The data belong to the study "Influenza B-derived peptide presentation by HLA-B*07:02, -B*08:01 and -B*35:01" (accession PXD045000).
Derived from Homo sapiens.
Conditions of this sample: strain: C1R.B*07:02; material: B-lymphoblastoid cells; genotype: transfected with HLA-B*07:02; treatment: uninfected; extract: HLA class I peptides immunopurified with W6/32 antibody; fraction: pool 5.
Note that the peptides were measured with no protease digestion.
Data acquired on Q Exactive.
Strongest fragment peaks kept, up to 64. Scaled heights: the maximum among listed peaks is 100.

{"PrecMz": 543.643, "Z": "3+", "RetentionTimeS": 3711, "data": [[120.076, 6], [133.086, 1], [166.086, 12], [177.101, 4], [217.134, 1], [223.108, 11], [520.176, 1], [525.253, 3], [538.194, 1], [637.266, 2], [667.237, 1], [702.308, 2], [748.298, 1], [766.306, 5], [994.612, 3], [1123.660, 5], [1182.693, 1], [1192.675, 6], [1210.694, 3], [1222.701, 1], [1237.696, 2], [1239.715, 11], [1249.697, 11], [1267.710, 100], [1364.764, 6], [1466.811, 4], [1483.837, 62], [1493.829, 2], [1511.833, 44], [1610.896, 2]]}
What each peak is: 994.612 -> b8; 1123.660 -> b9 +E; 1210.694 -> b10 +S; 1267.710 -> b11 +G; 1364.764 -> b12 +P; 1511.833 -> b13 +F; 1192.675 -> b10-H2O; 1249.697 -> b11-H2O; 1493.829 -> b13-H2O; 1182.693 -> a10; 1239.715 -> a11; 1483.837 -> a13
Possible sequences: {"RENVLRILESGPFV": "fairly high, 90%"}
Elemental formula: C73H121N21O21 | Protein: Serotransferrin (TF, Q29443) | Protein's organism: Bos taurus | Measured neutral mass: 1627.907 Da